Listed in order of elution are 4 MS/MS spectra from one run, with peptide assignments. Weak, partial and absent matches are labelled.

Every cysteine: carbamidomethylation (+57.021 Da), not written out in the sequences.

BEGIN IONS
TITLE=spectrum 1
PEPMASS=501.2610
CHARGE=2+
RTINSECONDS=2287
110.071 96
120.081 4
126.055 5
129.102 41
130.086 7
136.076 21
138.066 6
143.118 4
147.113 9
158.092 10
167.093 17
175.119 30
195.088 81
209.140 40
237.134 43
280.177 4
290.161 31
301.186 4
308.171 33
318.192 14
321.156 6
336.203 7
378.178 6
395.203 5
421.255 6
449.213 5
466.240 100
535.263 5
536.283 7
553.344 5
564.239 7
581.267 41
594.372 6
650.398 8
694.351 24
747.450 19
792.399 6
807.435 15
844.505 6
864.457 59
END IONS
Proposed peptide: HGLIN(+0.98)AGYR
Probability: 99%
Not ruled out: none
Precursor mass error: -1.6 ppm
Marked peaks: 175.119 is y1; 395.203 is y3; 466.240 is y4; 581.267 is y5; 694.351 is y6; 807.435 is y7; 864.457 is y8; 195.088 is b2; 308.171 is b3; 421.255 is b4; 536.283 is b5; 158.092 is y1-NH3; 321.156 is y2-NH3; 378.178 is y3-NH3; 449.213 is y4-NH3; 564.239 is y5-NH3; 290.161 is b3-H2O; 167.093 is a2; 280.177 is a3; 110.071 is Imm-H; 136.076 is Imm-Y

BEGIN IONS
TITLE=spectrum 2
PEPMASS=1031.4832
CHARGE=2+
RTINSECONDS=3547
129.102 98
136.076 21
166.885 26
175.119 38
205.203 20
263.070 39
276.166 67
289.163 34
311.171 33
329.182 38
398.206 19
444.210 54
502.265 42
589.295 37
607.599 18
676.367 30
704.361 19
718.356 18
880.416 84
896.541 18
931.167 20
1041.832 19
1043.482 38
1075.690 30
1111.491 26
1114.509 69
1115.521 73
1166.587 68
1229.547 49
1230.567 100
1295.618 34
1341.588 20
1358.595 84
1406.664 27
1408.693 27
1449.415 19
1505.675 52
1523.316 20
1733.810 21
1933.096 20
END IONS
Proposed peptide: KAEDLFQDAYYQSPETR at M+1
Probability: 80%
Not ruled out: KAEDLFQ(+0.98)DAYYQSPETR, probability 10%
Marked peaks, taking the likeliest candidate: 175.119 is y1; 276.166 is y2; 502.265 is y4; 589.295 is y5; 880.416 is y7; 1043.482 is y8; 1114.509 is y9; 1229.547 is y10; 329.182 is b3; 444.210 is b4; 704.361 is b6; 311.171 is b3-H2O; 676.367 is a6; 136.076 is Imm-Y; 1115.521 is y9 13C

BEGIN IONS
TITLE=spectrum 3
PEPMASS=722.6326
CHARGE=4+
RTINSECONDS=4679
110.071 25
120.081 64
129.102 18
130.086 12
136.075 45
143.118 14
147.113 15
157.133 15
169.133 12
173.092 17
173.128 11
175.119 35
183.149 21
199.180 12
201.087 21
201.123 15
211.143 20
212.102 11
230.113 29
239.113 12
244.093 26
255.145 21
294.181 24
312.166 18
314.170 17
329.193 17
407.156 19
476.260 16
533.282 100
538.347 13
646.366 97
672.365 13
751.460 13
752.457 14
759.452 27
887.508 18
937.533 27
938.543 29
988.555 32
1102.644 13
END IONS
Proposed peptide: EALVTHGEDTADRPPVPITQILGFGPR at M+1
Probability: 90%
Not ruled out: none
Marked peaks: 175.119 is y1; 329.193 is y3; 476.260 is y4; 533.282 is y5; 646.366 is y6; 759.452 is y7; 887.508 is y8; 988.555 is y9; 672.365 is y25(4+); 201.087 is b2; 314.170 is b3; 255.145 is y2-NH3; 312.166 is y3-NH3; 173.092 is a2; 173.128 is internal VT-CO; 183.149 is internal PI-CO; 201.123 is internal VT; 211.143 is internal PI; 212.102 is internal TQ-H2O; 230.113 is internal TQ; 239.113 is internal TH; 294.181 is internal PPV; 110.071 is Imm-H; 120.081 is Imm-F

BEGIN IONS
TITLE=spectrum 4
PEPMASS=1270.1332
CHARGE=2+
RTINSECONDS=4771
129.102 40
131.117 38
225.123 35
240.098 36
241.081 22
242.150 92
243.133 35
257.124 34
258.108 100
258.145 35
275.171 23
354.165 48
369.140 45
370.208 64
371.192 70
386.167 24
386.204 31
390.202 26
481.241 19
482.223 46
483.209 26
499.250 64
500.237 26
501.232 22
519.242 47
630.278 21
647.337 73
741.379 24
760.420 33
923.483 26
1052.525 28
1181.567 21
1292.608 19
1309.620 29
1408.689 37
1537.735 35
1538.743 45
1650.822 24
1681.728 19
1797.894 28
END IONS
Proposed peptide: LQQELEFLEVQEEYIKDEQK at M+1
Probability: 90%
Not ruled out: none
Marked peaks: 275.171 is y2; 519.242 is y4; 647.337 is y5; 760.420 is y6; 923.483 is y7; 1052.525 is y8; 1181.567 is y9; 1309.620 is y10; 1408.689 is y11; 1537.735 is y12; 1650.822 is y13; 1797.894 is y14; 242.150 is b2; 370.208 is b3; 499.250 is b4; 741.379 is b6; 129.102 is y1-H2O; 258.145 is y2-NH3; 386.204 is y3-H2O; 501.232 is y4-H2O; 1292.608 is y10-NH3; 225.123 is b2-NH3; 481.241 is b4-H2O; 482.223 is b4-NH3; 240.098 is internal QE-H2O; 243.133 is internal EL; 257.124 is internal QQ; 258.108 is internal QE; 371.192 is internal QEL; 386.167 is internal QQE; 390.202 is internal LEF; 500.237 is internal QELE; 1538.743 is y12 13C

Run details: Sample species: Homo sapiens. Sample details: clinical group: histologically normal; time: adult; material: liver; extract: basic reversed-phase peptide fractionation; method: basic reversed-phase fractionation, LTQ Orbitrap Elite; fraction: 04. Digestion enzyme: trypsin. The method of fragmentation was HCD.